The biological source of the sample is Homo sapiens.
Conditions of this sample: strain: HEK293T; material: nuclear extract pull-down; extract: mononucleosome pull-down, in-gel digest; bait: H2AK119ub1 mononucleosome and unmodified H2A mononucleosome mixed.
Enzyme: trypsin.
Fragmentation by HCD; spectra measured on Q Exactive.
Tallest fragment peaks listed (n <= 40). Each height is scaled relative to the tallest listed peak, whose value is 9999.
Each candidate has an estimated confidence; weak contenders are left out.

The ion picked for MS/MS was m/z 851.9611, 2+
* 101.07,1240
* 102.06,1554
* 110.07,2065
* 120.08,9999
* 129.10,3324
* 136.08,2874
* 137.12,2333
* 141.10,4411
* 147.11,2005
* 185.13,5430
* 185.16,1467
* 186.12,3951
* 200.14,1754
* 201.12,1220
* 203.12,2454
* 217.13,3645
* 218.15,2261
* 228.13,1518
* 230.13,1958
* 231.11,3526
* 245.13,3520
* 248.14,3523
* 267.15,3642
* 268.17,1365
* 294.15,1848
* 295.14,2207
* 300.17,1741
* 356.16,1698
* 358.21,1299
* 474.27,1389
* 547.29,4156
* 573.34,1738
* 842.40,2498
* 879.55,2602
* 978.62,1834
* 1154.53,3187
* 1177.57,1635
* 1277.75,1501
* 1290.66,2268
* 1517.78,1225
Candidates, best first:
1. K[Carbamidomethyl]NILEESLC[Carbamidomethyl]ELVAK (prob. 35%)
Precursor neutral mass: 1701.908 Da
Peaks accounted for:
147.11  y1
218.15  y2
1177.57  y10
1290.66  y11
1517.78  y13
300.17  b2
129.10  y1-H2O
200.14  y2-H2O
201.12  y2-NH3
102.06  immonium E